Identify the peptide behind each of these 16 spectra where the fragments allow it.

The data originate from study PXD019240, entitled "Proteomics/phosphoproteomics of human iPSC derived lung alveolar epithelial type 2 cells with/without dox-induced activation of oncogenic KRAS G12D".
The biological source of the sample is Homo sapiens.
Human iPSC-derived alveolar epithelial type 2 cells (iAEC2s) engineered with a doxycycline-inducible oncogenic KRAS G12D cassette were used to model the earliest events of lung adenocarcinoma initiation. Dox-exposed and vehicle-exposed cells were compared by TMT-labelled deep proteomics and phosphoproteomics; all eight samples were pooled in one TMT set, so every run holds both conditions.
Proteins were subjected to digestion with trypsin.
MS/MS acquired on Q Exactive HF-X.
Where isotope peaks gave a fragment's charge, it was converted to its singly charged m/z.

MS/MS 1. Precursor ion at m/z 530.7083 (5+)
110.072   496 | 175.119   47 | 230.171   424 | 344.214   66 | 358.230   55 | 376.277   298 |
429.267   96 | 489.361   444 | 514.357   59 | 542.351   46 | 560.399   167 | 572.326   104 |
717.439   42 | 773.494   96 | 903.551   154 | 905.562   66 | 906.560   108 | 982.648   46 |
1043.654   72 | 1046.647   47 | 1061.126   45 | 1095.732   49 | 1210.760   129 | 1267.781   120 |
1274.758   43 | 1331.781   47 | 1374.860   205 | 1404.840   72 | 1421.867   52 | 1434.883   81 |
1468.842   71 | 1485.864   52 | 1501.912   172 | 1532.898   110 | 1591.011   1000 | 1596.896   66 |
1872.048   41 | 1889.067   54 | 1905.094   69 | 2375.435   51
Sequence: [TMT6plex]-QAIM[Oxidation]K[TMT6plex]LN[Deamidated]GHQLENHALK[TMT6plex]
Conf.: 0.98
Intensity explained: 54%
Bond coverage: 11 of 16
Precursor neutral mass: 2648.505 Da
Fragment matches: y1 (376.277), y2 (489.361), y3 (560.399), b1 (358.230), b2 (429.267), b3 (542.351), b5 (1046.647), b7 (1274.758), b8 (1331.781), b9 (1468.842), b10 (1596.896), b5-CH4SO (982.648), b6-CH4SO (1095.732), b7-CH4SO (1210.760), b8-CH4SO (1267.781), b9-CH4SO (1404.840), b10-CH4SO (1532.898), b13-CH4SO (1889.067), a3 (514.357), imm(H) (110.072), whole tag (230.171)

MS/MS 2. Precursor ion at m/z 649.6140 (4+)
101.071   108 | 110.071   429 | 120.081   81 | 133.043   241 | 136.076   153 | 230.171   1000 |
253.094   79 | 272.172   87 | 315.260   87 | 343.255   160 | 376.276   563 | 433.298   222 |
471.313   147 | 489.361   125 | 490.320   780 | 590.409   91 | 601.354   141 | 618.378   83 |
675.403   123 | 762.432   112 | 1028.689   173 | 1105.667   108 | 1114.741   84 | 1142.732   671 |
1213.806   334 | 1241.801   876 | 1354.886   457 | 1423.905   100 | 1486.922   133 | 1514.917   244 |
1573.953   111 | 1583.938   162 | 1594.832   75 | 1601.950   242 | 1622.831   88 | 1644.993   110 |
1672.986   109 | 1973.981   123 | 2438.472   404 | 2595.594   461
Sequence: [TMT6plex]-LQLSK[TMT6plex]NVLC[Carbamidomethyl]SAC[Carbamidomethyl]SGQGGK[TMT6plex] at M+1
Conf.: 0.99
Intensity explained: 76%
Bond coverage: 15 of 17
Precursor neutral mass: 2594.427 Da (M+1 peak)
Fragment matches: y1 (376.276), y2 (433.298), y3 (490.320), y4 (618.378), y5 (675.403), y6 (762.432), b1 (343.255), b2 (471.313), b5 (1028.689), b6 (1142.732), b7 (1241.801), b8 (1354.886), b9 (1514.917), b10 (1601.950), b11 (1672.986), y4-NH3 (601.354), b10-H2O (1583.938), a1 (315.260), a6 (1114.741), a7 (1213.806), a9 (1486.922), a10 (1573.953), a11 (1644.993), imm(Q) (101.071), imm(C(cam)) (133.043), whole tag (230.171)

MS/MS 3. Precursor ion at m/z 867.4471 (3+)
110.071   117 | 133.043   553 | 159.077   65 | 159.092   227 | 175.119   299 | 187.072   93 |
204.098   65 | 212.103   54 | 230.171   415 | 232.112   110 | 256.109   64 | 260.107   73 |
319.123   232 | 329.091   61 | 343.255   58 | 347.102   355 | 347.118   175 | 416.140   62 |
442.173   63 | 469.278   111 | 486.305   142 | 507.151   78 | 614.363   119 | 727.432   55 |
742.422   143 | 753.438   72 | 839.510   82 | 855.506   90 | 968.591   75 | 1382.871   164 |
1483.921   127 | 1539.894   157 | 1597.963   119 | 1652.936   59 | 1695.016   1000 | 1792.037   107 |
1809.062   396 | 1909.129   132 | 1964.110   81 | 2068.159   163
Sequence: GEC[Carbamidomethyl]WC[Carbamidomethyl]VNPNTGK[TMT6plex]LIQGAPTIR
Conf.: 0.99
Intensity explained: 85%
Bond coverage: 14 of 20
Precursor neutral mass: 2599.319 Da
Fragment matches: y1 (175.119), y4 (486.305), y6 (614.363), y7 (742.422), y8 (855.506), y9 (968.591), y11 (1382.871), y12 (1483.921), y13 (1597.963), y14 (1695.016), y15 (1809.062), y17 (2068.159), b2 (187.072), b3 (347.102), y4-NH3 (469.278), y15-NH3 (1792.037), b3-H2O (329.091), a2 (159.077), internal NP (212.103), internal C[Carbamidomethyl]V-CO (232.112), internal C[Carbamidomethyl]V (260.107), internal C[Carbamidomethyl]W-CO (319.123), internal C[Carbamidomethyl]W (347.118), internal C[Carbamidomethyl]WC[Carbamidomethyl] (507.151), internal PNTGK[TMT6plex] (727.432), imm(C(cam)) (133.043), imm(W) (159.092), whole tag (230.171)

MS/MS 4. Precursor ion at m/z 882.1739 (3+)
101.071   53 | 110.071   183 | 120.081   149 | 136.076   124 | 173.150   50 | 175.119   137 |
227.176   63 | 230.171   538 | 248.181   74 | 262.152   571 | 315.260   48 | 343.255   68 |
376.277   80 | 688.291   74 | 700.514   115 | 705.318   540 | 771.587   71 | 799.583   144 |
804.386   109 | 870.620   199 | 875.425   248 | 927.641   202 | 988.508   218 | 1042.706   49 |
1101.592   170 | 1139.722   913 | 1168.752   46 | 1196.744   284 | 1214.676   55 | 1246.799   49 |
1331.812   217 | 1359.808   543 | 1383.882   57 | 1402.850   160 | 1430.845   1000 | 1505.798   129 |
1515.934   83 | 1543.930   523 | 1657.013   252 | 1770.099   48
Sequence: [TMT6plex]-IK[TMT6plex]VAGPN[Deamidated]GYAILLAVPGSSDSR
Conf.: 0.99
Intensity explained: 91%
Bond coverage: 16 of 21
Precursor neutral mass: 2643.500 Da
Fragment matches: y1 (175.119), y2 (262.152), y7 (705.318), y8 (804.386), y9 (875.425), y10 (988.508), y11 (1101.592), y12 (1214.676), y15 (1505.798), b1 (343.255), b2 (700.514), b3 (799.583), b4 (870.620), b5 (927.641), b7 (1139.722), b8 (1196.744), b9 (1359.808), b10 (1430.845), b11 (1543.930), b12 (1657.013), b13 (1770.099), y7-NH3 (688.291), a1 (315.260), a3 (771.587), a8 (1168.752), a9 (1331.812), a10 (1402.850), a11 (1515.934), internal IL (227.176), imm(Y) (136.076), whole tag (230.171)

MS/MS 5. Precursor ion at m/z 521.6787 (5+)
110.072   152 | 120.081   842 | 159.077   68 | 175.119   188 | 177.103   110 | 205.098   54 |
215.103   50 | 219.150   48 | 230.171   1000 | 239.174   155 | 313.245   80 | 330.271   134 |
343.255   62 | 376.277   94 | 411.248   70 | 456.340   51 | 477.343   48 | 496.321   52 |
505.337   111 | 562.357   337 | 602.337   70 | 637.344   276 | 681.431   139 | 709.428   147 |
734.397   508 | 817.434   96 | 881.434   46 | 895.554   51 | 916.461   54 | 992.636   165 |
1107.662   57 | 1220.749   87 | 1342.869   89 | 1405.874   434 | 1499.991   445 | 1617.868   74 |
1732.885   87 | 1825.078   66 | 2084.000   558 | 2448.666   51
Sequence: K[TMT6plex]FGFVDAQK[TMT6plex]EDM[Oxidation]PPEHVR
Conf.: 0.75
Not ruled out: [TMT6plex]-KFGFVDAQK[TMT6plex]EDM[Oxidation]PPEHVR 0.15
Too few site-determining ions to place the modification firmly.
Precursor neutral mass: 2603.357 Da
Fragment matches under the best match: y1 (175.119), y3 (411.248), y5 (637.344), y6 (734.397), y7 (881.434), b2 (505.337), b3 (562.357), b4 (709.428), y7-CH4SO (817.434), y12-CH4SO (1617.868), y13-CH4SO (1732.885), a1 (330.271), a2 (477.343), a4 (681.431), internal K[TMT6plex]ED (602.337), imm(H) (110.072), imm(F) (120.081), whole tag (230.171)

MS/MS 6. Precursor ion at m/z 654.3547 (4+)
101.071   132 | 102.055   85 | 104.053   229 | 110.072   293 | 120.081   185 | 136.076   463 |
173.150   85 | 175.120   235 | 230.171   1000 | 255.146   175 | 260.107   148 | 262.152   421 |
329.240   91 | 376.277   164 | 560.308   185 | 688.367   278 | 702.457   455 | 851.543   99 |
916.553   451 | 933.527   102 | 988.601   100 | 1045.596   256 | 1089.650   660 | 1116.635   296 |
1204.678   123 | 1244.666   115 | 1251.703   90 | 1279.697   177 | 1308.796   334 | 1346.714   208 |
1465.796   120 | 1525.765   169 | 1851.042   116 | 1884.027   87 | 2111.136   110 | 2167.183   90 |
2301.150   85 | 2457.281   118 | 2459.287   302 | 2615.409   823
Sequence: [TMT6plex]-K[TMT6plex]DVDEAYMN[Deamidated]K[TMT6plex]VELESR
Conf.: 0.99
Intensity explained: 54%
Bond coverage: 10 of 15
Precursor neutral mass: 2613.390 Da
Fragment matches: y1 (175.120), y2 (262.152), y7 (1089.650), y8 (1204.678), b2 (702.457), b4 (916.553), b5 (1045.596), b6 (1116.635), b7 (1279.697), b9 (1525.765), b12 (2111.136), a7 (1251.703), imm(E) (102.055), imm(M) (104.053), imm(Y) (136.076), whole tag (230.171)

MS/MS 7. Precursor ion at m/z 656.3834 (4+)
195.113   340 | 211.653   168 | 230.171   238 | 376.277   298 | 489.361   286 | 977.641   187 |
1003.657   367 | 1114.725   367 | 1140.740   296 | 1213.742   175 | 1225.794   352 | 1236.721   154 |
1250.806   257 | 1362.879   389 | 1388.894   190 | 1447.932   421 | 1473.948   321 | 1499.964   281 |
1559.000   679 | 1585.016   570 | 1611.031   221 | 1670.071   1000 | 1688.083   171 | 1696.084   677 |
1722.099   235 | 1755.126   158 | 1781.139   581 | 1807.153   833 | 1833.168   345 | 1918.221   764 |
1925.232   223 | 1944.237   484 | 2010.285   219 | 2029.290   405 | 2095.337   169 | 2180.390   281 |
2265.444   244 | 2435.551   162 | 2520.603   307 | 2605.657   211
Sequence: [TMT6plex]-C[Carbamidomethyl]K[TMT6plex]IFQTLN[Deamidated]GAVDEVVLK[TMT6plex]
Conf.: 0.35
Precursor neutral mass: 2621.504 Da
Fragment matches: y1 (376.277), y2 (489.361), b6 (1236.721), whole tag (230.171)

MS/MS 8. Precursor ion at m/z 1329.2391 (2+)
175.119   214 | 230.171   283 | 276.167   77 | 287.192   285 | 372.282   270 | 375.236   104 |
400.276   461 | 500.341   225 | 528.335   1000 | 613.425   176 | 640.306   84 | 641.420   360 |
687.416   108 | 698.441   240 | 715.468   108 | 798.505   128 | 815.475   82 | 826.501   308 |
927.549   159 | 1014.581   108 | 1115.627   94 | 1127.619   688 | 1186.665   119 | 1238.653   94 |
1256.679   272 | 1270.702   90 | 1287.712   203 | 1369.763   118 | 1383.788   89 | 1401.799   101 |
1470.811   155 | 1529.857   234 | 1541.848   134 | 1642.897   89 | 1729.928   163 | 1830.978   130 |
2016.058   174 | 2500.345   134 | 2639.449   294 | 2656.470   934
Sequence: [TMT6plex]-GLQLGQTSTATIQ[Deamidated]PSQQAQIVTR at M+1
Conf.: 0.90
Intensity explained: 66%
Bond coverage: 17 of 22
Precursor neutral mass: 2656.464 Da (M+1 peak)
Fragment matches: y1 (175.119), y2 (276.167), y3 (375.236), y6 (687.416), y7 (815.475), y10 (1127.619), y19 (2016.058), b1 (287.192), b2 (400.276), b3 (528.335), b4 (641.420), b5 (698.441), b6 (826.501), b7 (927.549), b8 (1014.581), b9 (1115.627), b10 (1186.665), b11 (1287.712), y11-H2O (1238.653), a2 (372.282), a3 (500.341), a4 (613.425), a6 (798.505), internal PSQQAQ (640.306), whole tag (230.171)

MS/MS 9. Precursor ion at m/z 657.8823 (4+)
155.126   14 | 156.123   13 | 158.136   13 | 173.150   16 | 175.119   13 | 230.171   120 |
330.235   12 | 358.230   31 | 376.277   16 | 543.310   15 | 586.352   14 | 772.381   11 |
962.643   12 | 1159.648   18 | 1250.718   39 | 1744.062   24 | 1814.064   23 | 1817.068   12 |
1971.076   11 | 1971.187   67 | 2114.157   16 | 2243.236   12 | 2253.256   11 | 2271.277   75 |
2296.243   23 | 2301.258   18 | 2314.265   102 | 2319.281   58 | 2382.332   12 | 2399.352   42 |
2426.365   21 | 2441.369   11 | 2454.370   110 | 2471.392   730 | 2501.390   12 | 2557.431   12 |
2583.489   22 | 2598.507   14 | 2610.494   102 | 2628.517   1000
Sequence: [TMT6plex]-QGQDNLSSVK[TMT6plex]ETQK[TMT6plex]K[TMT6plex] with a sodium ion in place of a proton (+21.982 Da); the site is not settled
Conf.: 0.40
Precursor neutral mass: 2627.500 Da
Fragment matches: y1 (376.277), y4 (962.643), y9 (1744.062), y11 (1971.187), y14 (2271.277), b1 (358.230), b3 (543.310), b5 (772.381), b14 (2253.256), a1 (330.235), precursor (2628.517), whole tag (230.171)

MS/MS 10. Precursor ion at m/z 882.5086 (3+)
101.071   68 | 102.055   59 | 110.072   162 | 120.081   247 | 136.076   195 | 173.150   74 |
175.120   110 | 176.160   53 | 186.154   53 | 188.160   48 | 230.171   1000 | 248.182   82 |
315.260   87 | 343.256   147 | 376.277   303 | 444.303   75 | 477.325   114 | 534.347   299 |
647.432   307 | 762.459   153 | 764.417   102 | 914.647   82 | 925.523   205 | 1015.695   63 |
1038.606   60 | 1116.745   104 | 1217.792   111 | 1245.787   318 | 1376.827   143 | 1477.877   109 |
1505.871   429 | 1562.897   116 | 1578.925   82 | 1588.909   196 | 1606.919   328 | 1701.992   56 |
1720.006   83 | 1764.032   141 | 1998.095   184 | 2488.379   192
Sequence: [TMT6plex]-LTLK[TMT6plex]TTEMETIYDLGTK[TMT6plex] at M+1
Conf.: 0.99
Intensity explained: 79%
Bond coverage: 15 of 16
Precursor neutral mass: 2644.504 Da (M+1 peak)
Fragment matches: y1 (376.277), y2 (477.325), y3 (534.347), y4 (647.432), y5 (762.459), y6 (925.523), y7 (1038.606), b1 (343.256), b2 (444.303), b4 (914.647), b5 (1015.695), b6 (1116.745), b7 (1245.787), b8 (1376.827), b9 (1505.871), b10 (1606.919), b11 (1720.006), b13 (1998.095), b10-H2O (1588.909), b11-H2O (1701.992), a1 (315.260), a7 (1217.792), a9 (1477.877), a10 (1578.925), imm(E) (102.055), imm(Y) (136.076), whole tag (230.171)

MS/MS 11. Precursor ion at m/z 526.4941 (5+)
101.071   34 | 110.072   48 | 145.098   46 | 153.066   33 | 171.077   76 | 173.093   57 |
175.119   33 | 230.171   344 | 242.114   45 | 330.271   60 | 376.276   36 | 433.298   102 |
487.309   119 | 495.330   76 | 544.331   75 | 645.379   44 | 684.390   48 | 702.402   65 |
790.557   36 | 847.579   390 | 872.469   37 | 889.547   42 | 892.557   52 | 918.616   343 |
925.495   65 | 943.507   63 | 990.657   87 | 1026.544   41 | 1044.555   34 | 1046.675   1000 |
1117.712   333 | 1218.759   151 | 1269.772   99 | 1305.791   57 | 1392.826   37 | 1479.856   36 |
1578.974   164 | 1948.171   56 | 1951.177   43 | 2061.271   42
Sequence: [TMT6plex]-KEGTGSTATSSSSTAGAAGK[TMT6plex]GK[TMT6plex]
Conf.: 0.55
Not ruled out: K[TMT6plex]EGTGSTATSSSSTAGAAGK[TMT6plex]GK[TMT6plex] 0.40
Too few site-determining ions to place the modification firmly.
Precursor neutral mass: 2627.434 Da
Fragment matches under the best match: y1 (376.276), y2 (433.298), y3 (790.557), y4 (847.579), y5 (918.616), y6++ (495.330), y7 (1046.675), y8 (1117.712), y9 (1218.759), y10 (1305.791), y11 (1392.826), y12 (1479.856), b2 (487.309), b3 (544.331), b4 (645.379), b5 (702.402), b5-H2O (684.390), b7-H2O (872.469), b8-H2O (943.507), b9-H2O (1044.555), a1 (330.271), internal TA-CO (145.098), internal TA (173.093), whole tag (230.171)

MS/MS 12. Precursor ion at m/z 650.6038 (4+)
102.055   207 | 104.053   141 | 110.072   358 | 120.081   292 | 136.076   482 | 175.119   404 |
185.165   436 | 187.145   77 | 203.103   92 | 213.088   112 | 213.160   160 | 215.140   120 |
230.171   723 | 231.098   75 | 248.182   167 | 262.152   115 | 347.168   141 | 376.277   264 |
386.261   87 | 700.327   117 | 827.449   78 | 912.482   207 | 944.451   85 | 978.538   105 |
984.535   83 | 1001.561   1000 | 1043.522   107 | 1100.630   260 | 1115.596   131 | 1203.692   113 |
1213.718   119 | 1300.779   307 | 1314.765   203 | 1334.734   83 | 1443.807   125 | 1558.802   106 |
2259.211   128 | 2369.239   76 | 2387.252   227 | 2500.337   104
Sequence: VLEGLREDMLETLVPK[TMT6plex]AEGDR
Conf.: 0.99
Intensity explained: 64%
Bond coverage: 11 of 20
Precursor neutral mass: 2598.386 Da
Fragment matches: y1 (175.119), y3 (347.168), y7 (1001.561), y8 (1100.630), y9 (1213.718), y10 (1314.765), y11 (1443.807), y19 (2387.252), y20 (2500.337), b2 (213.160), b8 (912.482), b9 (1043.522), y7-NH3 (984.535), y19-H2O (2369.239), a2 (185.165), internal TL-CO (187.145), internal ET-CO (203.103), internal ET-H2O (213.088), internal TL (215.140), internal ET (231.098), internal PK[TMT6plex]AEGD (827.449), imm(E) (102.055), imm(M) (104.053), whole tag (230.171)

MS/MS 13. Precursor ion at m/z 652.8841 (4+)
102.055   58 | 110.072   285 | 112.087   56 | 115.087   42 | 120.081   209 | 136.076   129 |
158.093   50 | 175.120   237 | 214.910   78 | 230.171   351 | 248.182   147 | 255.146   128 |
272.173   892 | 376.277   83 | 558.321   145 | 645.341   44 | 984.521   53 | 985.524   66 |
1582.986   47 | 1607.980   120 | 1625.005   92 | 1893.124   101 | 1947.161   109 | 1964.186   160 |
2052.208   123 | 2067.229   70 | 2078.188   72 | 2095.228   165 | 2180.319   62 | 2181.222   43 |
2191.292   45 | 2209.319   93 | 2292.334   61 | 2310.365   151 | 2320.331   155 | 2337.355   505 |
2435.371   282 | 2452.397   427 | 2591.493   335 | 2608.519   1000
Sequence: [TMT6plex]-RGN[Deamidated]GLIK[TMT6plex]VNGRPLEMIEPR
Conf.: 0.85
Intensity explained: 62%
Bond coverage: 6 of 18
Precursor neutral mass: 2607.507 Da
Fragment matches: y1 (175.120), y2 (272.173), y5 (645.341), y8 (984.521), b3 (558.321), b11 (1625.005), b14 (1964.186), b15 (2095.228), b17 (2337.355), y1-NH3 (158.093), y2-NH3 (255.146), b11-NH3 (1607.980), b14-NH3 (1947.161), b15-NH3 (2078.188), b16-NH3 (2191.292), b17-NH3 (2320.331), a15 (2067.229), precursor (2608.519), imm(E) (102.055), imm(R-NH3) (112.087), whole tag (230.171)

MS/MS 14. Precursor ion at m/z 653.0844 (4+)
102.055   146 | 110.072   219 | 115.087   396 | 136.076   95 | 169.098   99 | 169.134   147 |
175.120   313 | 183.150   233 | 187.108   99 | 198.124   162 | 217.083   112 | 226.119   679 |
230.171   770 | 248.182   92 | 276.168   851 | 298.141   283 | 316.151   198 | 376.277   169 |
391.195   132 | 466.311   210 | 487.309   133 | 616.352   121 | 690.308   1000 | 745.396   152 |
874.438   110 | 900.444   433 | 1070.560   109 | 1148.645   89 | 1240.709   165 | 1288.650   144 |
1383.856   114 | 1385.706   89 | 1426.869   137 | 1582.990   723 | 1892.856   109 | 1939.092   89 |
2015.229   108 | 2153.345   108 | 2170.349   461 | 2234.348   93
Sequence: VSEVEEEK[TMT6plex]EPVPQPLPSDDTR
Conf.: 0.90
Intensity explained: 49%
Bond coverage: 9 of 20
Precursor neutral mass: 2608.308 Da
Fragment matches: y1 (175.120), y2 (276.168), y3 (391.195), y6 (690.308), y8 (900.444), b2 (187.108), b3 (316.151), b9 (1288.650), b10 (1385.706), b2-H2O (169.098), b3-H2O (298.141), internal EEK[TMT6plex] (616.352), internal EEEK[TMT6plex] (745.396), imm(E) (102.055), whole tag (230.171)

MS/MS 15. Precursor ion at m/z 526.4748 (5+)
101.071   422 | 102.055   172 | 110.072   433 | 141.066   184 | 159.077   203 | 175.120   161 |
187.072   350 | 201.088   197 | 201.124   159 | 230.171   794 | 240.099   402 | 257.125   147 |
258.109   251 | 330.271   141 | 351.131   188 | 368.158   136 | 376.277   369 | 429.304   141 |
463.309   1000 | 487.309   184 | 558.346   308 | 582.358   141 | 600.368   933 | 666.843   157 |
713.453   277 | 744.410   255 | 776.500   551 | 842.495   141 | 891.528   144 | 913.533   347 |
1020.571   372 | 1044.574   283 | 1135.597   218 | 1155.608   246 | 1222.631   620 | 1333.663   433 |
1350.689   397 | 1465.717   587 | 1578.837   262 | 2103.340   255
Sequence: ADAEK[TMT6plex]AQEQQQQMAELHSK[TMT6plex]
Conf.: 0.99
Intensity explained: 62%
Bond coverage: 10 of 18
Precursor neutral mass: 2627.338 Da
Fragment matches: y1 (376.277), y2 (463.309), y3 (600.368), y4 (713.453), y5 (842.495), y6 (913.533), y7 (1044.574), b2 (187.072), b3 (258.109), b5 (744.410), y3-H2O (582.358), y8-NH3 (1155.608), b3-H2O (240.099), a2 (159.077), internal AE (201.088), internal QQ (257.125), internal K[TMT6plex]A (429.304), internal EK[TMT6plex] (487.309), internal AEK[TMT6plex] (558.346), imm(Q) (101.071), imm(E) (102.055), imm(H) (110.072), whole tag (230.171)

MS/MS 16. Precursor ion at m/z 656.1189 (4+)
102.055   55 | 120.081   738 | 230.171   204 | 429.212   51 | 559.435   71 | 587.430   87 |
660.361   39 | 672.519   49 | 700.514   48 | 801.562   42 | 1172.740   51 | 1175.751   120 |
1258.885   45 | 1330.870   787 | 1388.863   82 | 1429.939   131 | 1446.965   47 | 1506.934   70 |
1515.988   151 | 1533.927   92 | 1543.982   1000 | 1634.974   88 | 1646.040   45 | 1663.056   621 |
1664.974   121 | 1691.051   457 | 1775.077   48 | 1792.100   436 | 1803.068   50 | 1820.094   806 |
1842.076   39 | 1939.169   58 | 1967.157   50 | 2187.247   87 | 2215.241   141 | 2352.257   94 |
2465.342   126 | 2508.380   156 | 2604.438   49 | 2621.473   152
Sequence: [TMT6plex]-K[TMT6plex]LTGK[TMT6plex]DVNFEFPEFQL, carrying a sodium ion in place of a proton (+21.982 Da) at an undetermined site
Conf.: 0.90
Precursor neutral mass: 2620.446 Da
Fragment matches: b1 (587.430), b2 (700.514), b3 (801.562), b6 (1330.870), b7 (1429.939), b8 (1543.982), b9 (1691.051), b10 (1820.094), b11 (1967.157), b13 (2215.241), b10-NH3 (1803.068), a1 (559.435), a2 (672.519), a8 (1515.988), a9 (1663.056), a10 (1792.100), a11 (1939.169), a13 (2187.247), precursor (2621.473), imm(E) (102.055), imm(F) (120.081), whole tag (230.171)